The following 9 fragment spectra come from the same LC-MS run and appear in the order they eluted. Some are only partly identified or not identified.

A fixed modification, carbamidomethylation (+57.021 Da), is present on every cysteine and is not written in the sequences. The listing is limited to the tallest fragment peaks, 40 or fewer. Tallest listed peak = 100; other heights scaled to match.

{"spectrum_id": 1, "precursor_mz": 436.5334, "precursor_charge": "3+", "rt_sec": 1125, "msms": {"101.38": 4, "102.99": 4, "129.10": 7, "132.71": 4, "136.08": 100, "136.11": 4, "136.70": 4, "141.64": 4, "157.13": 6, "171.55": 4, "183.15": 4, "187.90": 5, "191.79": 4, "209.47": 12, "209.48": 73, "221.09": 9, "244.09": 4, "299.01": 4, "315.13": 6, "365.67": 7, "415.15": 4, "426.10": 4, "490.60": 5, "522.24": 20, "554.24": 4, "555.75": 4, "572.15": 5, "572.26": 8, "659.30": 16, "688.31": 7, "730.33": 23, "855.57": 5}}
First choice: YGADAVAHGCTGK as its M+1 isotope, probability 0.90
Cleavages seen: 5 of 12
Matched peaks: y1-H2O+ at 129.10; immonium Y at 136.08; b2+ at 221.09; int GAD at 244.09; int GADA at 315.13; y7++ at 365.67; y5+ at 522.24; y12++ at 572.26; y6+ at 659.30; y7+ at 730.33

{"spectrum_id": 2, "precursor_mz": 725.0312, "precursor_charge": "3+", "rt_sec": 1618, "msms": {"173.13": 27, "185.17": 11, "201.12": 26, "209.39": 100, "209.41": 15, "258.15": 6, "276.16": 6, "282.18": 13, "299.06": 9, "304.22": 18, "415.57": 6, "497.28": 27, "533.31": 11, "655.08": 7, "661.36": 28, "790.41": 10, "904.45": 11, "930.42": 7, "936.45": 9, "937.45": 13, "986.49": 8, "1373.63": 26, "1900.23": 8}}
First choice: VTVLEKEPENENEQSGTLR as its M+1 isotope, probability 0.90
Cleavages seen: 6 of 18
Matched peaks: a2+ at 173.13; b2+ at 201.12; int EK at 258.15; b3-H2O+ at 282.18; y5+ at 533.31; y6+ at 661.36; y7+ at 790.41; y8+ at 904.45; y17++ at 986.49; y12+ at 1373.63

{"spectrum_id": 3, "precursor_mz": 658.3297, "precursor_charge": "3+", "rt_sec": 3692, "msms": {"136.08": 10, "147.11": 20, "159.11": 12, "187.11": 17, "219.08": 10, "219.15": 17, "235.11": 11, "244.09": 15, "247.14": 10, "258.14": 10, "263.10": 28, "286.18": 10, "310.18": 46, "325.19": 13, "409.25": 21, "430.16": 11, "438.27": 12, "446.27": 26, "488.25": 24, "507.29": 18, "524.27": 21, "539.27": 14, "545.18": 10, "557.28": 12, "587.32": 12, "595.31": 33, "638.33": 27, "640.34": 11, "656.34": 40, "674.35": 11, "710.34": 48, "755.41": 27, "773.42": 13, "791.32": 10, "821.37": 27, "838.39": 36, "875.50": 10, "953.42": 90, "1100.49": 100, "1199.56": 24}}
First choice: VGLSMVSVVFDQDADVYK as its M+1 isotope, probability 0.99
Cleavages seen: 13 of 17
Matched peaks: immonium Y at 136.08; y1+ at 147.11; int VS-CO at 159.11; int VS at 187.11; int SM at 219.08; int VF-CO at 219.15; int FD-CO at 235.11; int DQ at 244.09; int VF at 247.14; int GLS at 258.14; int FD at 263.10; int VSV at 286.18; y2+ at 310.18; y3+ at 409.25; int DQDA at 430.16; b5+ at 488.25; y4+ at 524.27; b6+ at 587.32; y5+ at 595.31; b7-H2O+ at 656.34; b7+ at 674.35; y6+ at 710.34; b8-H2O+ at 755.41; b8+ at 773.42; y7-NH3+ at 821.37; y7+ at 838.39; y8+ at 953.42; y9+ at 1100.49; y10+ at 1199.56

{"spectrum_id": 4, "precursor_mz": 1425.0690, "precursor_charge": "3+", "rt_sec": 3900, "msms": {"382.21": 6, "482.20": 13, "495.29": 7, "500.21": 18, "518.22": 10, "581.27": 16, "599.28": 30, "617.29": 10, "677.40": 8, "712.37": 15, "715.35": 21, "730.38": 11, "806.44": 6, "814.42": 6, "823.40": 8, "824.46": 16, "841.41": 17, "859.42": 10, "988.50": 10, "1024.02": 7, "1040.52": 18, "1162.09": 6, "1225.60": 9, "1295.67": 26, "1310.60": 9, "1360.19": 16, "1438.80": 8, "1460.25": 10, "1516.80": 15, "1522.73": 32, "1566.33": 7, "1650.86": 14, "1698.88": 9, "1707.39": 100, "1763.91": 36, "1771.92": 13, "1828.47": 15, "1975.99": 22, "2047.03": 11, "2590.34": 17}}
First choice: ETWTVLEPGQVLTVEPGIYIAPDIKPAEGQPEVPEQWR as its M+1 isotope, probability 0.90
Cleavages seen: 18 of 37
Matched peaks: int PGQV at 382.21; int PGQVL at 495.29; b4-H2O+ at 500.21; b4+ at 518.22; b5-H2O+ at 599.28; b5+ at 617.29; b6-H2O+ at 712.37; y5+ at 715.35; b6+ at 730.38; y6+ at 814.42; b7-H2O+ at 841.41; b7+ at 859.42; y17++ at 988.50; y18++ at 1024.02; y8+ at 1040.52; y20++ at 1162.09; y10+ at 1225.60; y23++ at 1295.67; y24++ at 1360.19; y26++ at 1460.25; y27++ at 1516.80; y13+ at 1522.73; y28++ at 1566.33; y31-NH3++ at 1698.88; y31++ at 1707.39; y15+ at 1763.91; y32++ at 1771.92; y33++ at 1828.47; y17+ at 1975.99; y18+ at 2047.03; y23+ at 2590.34

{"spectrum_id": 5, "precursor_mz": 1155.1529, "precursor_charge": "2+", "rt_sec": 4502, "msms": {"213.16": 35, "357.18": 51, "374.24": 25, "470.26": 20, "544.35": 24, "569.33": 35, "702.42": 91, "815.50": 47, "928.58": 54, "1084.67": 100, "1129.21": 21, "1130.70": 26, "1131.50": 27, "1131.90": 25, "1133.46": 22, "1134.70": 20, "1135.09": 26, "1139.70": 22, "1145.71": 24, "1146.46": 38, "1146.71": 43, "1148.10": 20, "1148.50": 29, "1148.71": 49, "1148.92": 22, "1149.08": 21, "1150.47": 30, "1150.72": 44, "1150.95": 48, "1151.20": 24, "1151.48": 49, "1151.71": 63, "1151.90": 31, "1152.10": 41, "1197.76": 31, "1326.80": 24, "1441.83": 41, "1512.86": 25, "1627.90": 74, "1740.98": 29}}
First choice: LVINELN[+0.9840]ADEIGVLIGTGIGGLK, probability 0.99
Mass error: +1.0 ppm
Cleavages seen: 13 of 22
Matched peaks: b2+ at 213.16; int INE at 357.18; y4+ at 374.24; int INEL at 470.26; y6+ at 544.35; b5+ at 569.33; y8+ at 702.42; y9+ at 815.50; y10+ at 928.58; y12+ at 1084.67; y13+ at 1197.76; y14+ at 1326.80; y15+ at 1441.83; y16+ at 1512.86; y17+ at 1627.90; y18+ at 1740.98

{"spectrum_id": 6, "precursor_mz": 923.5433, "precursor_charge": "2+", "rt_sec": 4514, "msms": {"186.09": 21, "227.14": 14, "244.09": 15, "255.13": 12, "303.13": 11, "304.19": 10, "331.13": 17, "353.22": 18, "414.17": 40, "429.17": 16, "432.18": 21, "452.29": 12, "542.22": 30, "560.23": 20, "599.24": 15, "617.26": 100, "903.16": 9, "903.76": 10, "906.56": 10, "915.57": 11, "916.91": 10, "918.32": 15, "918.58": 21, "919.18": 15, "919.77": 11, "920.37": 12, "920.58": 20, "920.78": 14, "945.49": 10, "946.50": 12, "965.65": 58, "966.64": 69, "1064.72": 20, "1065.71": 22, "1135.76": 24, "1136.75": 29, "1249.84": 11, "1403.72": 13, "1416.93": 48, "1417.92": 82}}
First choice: ANNEPALAVPLLLQ[+0.9840]IIR, probability 0.80
Matched peaks: b2+ at 186.09; int PALA at 353.22; b4+ at 429.17; int PALAV at 452.29; y8+ at 966.64; y9+ at 1065.71; y10+ at 1136.75; y11+ at 1249.84; y13+ at 1417.92

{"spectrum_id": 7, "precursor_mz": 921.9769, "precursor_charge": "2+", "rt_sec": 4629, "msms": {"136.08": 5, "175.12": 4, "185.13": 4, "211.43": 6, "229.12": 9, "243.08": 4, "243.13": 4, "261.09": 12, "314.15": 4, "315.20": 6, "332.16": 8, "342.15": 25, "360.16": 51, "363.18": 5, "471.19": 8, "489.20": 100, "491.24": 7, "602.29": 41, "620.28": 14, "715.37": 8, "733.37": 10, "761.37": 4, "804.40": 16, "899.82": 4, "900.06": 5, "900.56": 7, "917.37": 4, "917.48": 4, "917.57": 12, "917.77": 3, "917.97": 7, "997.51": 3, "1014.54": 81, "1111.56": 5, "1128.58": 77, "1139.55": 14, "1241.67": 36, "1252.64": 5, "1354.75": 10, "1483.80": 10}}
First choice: [+27.9949]-MTVELINPIAIEQGMR, probability 0.75; or MT[+27.9949]VELINPIAIEQGMR, probability 0.15
Matched peaks (first sequence): y1+ at 175.12; int IA at 185.13; int VE at 229.12; b2-H2O+ at 243.08; int EL at 243.13; b2+ at 261.09; a3+ at 332.16; b3-H2O+ at 342.15; b3+ at 360.16; y3+ at 363.18; b4-H2O+ at 471.19; b4+ at 489.20; y4+ at 491.24; b5+ at 602.29; y5+ at 620.28; b6+ at 715.37; y6+ at 733.37; y7+ at 804.40; y8+ at 917.48; y9-NH3+ at 997.51; y9+ at 1014.54; y10-NH3+ at 1111.56; y10+ at 1128.58; y11+ at 1241.67; y12+ at 1354.75; y13+ at 1483.80

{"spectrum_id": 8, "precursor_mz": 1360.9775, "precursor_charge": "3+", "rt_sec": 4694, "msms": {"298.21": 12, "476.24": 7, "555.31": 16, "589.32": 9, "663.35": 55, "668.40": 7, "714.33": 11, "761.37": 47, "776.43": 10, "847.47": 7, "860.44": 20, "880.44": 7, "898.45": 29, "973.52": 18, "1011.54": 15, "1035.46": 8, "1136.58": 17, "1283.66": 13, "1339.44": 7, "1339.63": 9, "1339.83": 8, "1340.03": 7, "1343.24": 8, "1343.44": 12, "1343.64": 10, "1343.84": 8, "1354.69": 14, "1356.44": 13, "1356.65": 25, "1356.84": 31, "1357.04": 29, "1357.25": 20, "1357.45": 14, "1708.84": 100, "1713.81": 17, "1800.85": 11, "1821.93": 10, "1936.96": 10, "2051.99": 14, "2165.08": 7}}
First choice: YQIDCGAQVVQLFDSWAGQLSPQDYDTFALPYQQK as its M+1 isotope, probability 0.60
Matched peaks: y5+ at 663.35; y6+ at 776.43; y7+ at 847.47; b9+ at 1035.46; y11-NH3+ at 1356.65; y14+ at 1713.81; y15+ at 1800.85

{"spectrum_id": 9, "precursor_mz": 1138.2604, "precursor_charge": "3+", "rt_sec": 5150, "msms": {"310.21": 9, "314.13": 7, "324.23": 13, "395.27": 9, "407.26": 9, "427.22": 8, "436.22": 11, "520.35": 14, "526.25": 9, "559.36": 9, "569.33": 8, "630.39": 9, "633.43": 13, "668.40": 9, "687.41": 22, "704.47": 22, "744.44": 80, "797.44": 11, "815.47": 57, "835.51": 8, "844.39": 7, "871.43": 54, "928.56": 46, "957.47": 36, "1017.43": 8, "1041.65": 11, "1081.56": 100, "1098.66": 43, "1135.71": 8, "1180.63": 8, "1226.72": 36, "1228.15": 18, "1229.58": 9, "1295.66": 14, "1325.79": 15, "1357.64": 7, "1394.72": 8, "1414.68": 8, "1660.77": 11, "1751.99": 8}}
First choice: LGVLDAVECPPTFCTPSELVQGILAGGASALLR as its M+1 isotope, probability 0.90
Cleavages seen: 15 of 32
Matched peaks: int PSE at 314.13; int PSEL at 427.22; y5+ at 559.36; b6+ at 569.33; y6+ at 630.39; b7+ at 668.40; y7+ at 687.41; y8+ at 744.44; b8+ at 797.44; y9+ at 815.47; y10+ at 928.56; b9+ at 957.47; y11+ at 1041.65; y12+ at 1098.66; y13+ at 1226.72; y24++ at 1228.15; y14+ at 1325.79; b15+ at 1660.77; y18+ at 1751.99

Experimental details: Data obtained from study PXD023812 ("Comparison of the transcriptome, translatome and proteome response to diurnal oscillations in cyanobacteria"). The biological source of the sample is Synechocystis sp. PCC 6803 substr. GT-I. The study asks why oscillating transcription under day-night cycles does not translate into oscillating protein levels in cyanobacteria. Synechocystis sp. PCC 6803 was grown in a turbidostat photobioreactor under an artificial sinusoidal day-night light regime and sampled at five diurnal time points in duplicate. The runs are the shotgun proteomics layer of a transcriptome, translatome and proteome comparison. Digestion of the proteins employed trypsin. Mass spectrometer: Q Exactive HF. Fragmentation method: HCD.